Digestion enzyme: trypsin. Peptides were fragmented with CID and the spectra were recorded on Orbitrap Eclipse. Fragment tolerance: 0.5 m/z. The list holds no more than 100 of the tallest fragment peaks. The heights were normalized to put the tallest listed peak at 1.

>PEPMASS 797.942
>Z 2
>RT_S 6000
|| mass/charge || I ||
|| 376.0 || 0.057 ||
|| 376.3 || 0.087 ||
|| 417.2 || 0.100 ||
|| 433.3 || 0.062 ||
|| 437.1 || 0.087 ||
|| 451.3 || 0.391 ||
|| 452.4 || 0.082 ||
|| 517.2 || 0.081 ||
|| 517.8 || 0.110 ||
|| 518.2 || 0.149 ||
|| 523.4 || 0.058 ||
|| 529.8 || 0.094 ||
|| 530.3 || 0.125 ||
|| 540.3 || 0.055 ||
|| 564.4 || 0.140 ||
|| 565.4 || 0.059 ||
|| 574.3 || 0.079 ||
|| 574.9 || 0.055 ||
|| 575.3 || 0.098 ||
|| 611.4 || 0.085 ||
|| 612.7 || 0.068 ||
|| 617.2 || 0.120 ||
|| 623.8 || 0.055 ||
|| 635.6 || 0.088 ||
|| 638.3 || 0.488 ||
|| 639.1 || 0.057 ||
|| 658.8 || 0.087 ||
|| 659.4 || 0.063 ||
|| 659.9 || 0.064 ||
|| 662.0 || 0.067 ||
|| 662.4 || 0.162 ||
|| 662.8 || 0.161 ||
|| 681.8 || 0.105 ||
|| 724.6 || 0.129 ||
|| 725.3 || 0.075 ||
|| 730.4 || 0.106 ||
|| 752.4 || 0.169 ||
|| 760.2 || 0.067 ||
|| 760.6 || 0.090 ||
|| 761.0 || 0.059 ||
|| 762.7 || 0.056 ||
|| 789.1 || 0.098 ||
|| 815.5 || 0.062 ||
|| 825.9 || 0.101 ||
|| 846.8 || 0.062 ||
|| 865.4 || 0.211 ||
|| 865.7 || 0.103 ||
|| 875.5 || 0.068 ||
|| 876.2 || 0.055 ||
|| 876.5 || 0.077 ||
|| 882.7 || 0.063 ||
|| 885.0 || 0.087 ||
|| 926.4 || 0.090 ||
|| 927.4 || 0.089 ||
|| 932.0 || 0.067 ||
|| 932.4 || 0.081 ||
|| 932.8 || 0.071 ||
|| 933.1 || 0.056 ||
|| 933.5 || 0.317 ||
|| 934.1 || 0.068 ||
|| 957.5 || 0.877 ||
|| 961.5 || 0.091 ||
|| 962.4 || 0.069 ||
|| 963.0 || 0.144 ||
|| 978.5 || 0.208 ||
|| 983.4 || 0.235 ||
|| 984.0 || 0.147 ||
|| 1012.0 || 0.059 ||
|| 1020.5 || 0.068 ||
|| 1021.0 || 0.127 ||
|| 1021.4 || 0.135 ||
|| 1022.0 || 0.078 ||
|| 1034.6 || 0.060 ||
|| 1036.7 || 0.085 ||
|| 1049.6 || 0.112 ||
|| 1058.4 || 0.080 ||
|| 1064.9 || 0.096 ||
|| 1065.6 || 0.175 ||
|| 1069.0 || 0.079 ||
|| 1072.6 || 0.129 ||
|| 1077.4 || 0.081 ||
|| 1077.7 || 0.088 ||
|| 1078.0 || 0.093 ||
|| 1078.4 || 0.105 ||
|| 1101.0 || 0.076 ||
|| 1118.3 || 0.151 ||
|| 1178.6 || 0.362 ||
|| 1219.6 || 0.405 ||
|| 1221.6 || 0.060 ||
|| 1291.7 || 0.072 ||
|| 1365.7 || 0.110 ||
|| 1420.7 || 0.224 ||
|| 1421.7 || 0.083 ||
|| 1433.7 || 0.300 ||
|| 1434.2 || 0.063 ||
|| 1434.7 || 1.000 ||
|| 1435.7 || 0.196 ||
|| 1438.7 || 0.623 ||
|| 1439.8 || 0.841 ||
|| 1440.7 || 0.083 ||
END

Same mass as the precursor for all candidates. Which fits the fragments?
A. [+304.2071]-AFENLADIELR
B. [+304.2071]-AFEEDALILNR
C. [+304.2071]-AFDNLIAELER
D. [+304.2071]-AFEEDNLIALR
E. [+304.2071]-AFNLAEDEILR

Candidate C. Looking at matched b and y ions, we get 9 for A, 5 for B, 16 for C, 5 for D and 7 for E.

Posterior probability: 99%
Peak annotations:
y3	417.2
y5	617.2
y6	730.4
y8	957.5
y9	1072.6
y10	1219.6
b1	376.3
b2	523.4
b3	638.3
b4	752.4
b5	865.4
b6	978.5
b7	1049.6
b8	1178.6
b9	1291.7
b10	1420.7
b6-NH3	961.5
precursor-H2O(2+)	789.1
b6-NH3 13C	962.4
b10 13C	1421.7